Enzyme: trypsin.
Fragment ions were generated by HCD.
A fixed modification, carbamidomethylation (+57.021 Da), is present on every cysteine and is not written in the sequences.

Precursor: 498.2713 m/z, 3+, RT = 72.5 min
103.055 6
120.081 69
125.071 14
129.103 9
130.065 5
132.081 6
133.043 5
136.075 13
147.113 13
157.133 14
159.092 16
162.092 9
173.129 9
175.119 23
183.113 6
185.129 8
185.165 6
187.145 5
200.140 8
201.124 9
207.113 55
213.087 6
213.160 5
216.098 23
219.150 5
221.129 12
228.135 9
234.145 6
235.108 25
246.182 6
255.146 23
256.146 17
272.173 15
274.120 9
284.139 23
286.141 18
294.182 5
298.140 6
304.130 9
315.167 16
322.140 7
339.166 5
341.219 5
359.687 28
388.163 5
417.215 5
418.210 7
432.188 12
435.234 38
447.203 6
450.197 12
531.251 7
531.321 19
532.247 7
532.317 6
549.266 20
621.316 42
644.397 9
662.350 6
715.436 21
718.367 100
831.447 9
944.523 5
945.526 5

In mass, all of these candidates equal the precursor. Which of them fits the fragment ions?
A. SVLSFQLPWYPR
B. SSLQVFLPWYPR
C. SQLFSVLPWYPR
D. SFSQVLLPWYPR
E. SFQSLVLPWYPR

D - SFSQVLLPWYPR. Count of matched b and y ions: 8 for A, 8 for B, 9 for C, 12 for D and 10 for E.

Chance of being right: 99%
Assigned peaks:
120.081 Imm-F
136.075 Imm-Y
159.092 Imm-W
175.119 y1
185.165 int. VL-CO
200.140 int. QV-CO
207.113 a2
213.160 int. VL
216.098 int. SQ
228.135 int. QV
235.108 b2
255.146 y2-NH3
256.146 int. PW-CO
272.173 y2
284.139 int. PW
304.130 b3-H2O
315.167 int. SQV
322.140 b3
341.219 int. QVL
359.687 y5^2+
418.210 y3-NH3
432.188 b4-H2O
435.234 y3
447.203 int. PWY
450.197 b4
531.251 b5-H2O
549.266 b5
621.316 y4
662.350 b6
718.367 y5
831.447 y6